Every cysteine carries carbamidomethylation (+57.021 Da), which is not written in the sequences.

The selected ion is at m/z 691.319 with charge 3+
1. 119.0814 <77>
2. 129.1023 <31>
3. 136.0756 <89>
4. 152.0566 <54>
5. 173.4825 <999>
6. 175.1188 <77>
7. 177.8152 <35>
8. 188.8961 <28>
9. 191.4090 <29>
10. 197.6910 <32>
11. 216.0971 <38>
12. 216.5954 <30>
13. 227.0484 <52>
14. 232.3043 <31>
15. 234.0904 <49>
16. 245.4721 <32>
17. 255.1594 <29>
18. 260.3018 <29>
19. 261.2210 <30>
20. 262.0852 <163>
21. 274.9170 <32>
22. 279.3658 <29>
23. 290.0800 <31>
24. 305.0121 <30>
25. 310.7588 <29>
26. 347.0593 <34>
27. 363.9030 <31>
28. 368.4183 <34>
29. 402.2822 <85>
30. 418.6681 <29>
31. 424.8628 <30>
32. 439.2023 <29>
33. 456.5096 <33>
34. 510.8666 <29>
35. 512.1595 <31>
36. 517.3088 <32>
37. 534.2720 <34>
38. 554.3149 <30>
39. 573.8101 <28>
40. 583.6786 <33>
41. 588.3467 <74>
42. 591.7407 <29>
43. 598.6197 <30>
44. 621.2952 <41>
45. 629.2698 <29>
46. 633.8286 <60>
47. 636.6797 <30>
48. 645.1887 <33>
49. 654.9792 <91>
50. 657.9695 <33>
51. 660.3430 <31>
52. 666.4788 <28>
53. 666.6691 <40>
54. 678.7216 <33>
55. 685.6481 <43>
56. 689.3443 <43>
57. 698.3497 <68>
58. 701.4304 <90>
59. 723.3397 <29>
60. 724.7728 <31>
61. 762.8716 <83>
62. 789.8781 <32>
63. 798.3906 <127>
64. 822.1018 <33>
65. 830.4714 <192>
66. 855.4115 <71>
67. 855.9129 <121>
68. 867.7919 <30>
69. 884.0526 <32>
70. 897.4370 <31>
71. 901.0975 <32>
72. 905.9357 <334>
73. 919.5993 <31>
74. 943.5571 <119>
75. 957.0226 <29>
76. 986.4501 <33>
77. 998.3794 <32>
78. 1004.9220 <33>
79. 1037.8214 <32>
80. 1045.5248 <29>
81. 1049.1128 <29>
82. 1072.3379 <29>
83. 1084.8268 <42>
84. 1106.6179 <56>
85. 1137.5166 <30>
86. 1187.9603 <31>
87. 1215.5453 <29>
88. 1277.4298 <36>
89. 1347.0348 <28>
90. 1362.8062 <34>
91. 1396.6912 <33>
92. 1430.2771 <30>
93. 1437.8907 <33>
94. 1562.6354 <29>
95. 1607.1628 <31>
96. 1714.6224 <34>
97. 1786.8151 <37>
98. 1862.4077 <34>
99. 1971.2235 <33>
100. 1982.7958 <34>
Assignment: TCTNAEECYIELADKVR
Match confidence: 0.99
Formula: C85H138N24O32S2
Backbone bonds with an ion: 14 of 16
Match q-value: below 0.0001
Species: Chlamydomonas reinhardtii
Observed mass: 2070.935 Da
Order not shown by the fragments: T1-C2, K15-V16
Peak labels:
905.9357	y15^2
830.4714	y7
262.0852	b2
798.3906	y13^2
855.9129	y14^2 M+1
943.5571	y8
701.4304	y6
136.0756	imm(Y)
402.2822	y3
762.8716	y12^2
175.1188	y1
588.3467	y5
855.4115	y14^2
698.3497	y11^2
633.8286	y10^2
1106.6179	y9
234.0904	a2
685.6481	precursor-NH3^3
689.3443	y11-H2O^2
517.3088	y4
789.8781	y13-NH3^2

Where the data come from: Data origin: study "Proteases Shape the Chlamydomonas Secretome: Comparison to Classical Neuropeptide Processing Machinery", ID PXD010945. Derived from Chlamydomonas reinhardtii. Conditions of this sample: material: soluble secretome of mating gametes; extract: SDS-PAGE gel slice, tryptic digest. Proteolytic enzyme: trypsin. These are HCD spectra acquired on Orbitrap Fusion.